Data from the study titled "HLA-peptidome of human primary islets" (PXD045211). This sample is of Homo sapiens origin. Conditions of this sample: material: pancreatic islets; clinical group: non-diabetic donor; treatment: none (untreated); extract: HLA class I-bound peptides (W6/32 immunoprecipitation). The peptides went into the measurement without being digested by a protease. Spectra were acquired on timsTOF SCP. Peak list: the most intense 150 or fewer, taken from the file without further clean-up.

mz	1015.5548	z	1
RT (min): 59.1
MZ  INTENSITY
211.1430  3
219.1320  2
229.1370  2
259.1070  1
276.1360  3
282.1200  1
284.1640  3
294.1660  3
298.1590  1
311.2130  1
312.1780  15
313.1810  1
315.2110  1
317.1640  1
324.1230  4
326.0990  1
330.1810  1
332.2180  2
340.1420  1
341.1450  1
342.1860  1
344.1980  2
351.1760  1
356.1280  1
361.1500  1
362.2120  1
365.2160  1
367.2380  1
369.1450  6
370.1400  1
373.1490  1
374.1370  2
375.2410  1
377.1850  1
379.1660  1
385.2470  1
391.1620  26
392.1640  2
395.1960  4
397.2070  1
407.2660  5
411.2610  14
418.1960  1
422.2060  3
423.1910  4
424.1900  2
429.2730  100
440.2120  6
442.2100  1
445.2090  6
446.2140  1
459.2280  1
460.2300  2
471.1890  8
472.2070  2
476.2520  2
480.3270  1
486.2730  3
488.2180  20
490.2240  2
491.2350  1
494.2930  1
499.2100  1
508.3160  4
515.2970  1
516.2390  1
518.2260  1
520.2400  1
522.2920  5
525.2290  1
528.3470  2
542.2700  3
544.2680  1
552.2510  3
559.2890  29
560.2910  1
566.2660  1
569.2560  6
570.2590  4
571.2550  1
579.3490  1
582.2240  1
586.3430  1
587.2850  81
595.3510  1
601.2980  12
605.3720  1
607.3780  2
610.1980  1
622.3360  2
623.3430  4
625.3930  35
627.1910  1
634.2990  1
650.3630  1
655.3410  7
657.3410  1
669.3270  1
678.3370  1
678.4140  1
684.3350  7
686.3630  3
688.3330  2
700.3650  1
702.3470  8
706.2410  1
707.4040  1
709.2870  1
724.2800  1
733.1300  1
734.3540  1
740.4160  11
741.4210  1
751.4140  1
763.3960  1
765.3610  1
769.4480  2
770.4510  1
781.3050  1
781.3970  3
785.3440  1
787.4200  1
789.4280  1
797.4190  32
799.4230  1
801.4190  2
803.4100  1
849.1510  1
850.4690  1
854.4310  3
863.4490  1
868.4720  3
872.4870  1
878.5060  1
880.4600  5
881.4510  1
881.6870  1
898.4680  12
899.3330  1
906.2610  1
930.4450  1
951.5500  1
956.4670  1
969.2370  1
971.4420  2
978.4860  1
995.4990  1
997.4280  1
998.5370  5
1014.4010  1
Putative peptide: FQDPVPLTV, confident, 99%
Modified residues: none
Calculated mass: 1014.5386 Da
Backbone bonds with an ion: 8 of 8
From protein: Transcription intermediary factor 1-alpha (TRIM24, O15164)
Position in protein: 924-932
Taxon: Homo sapiens
Explained peaks:
429.27  y4
587.29  b5
625.39  y6
797.42  b7
559.29  a5
391.16  b3
488.22  b4
411.26  y4-18
898.47  b8
740.42  y7
471.19  b4-17
684.34  b6
440.21  internal QDPV
880.46  b8-18
998.54  prec-17
407.27  internal PVPL
508.32  internal PVPLT
276.14  b2
211.14  internal PL
868.47  y8
332.22  y3
392.16  b3 iso1
607.38  y6-18
528.35  y5
219.13  y2
881.45  b8-17
741.42  y7 iso1
850.47  y8-18
560.29  a5 iso1
341.15  internal QDP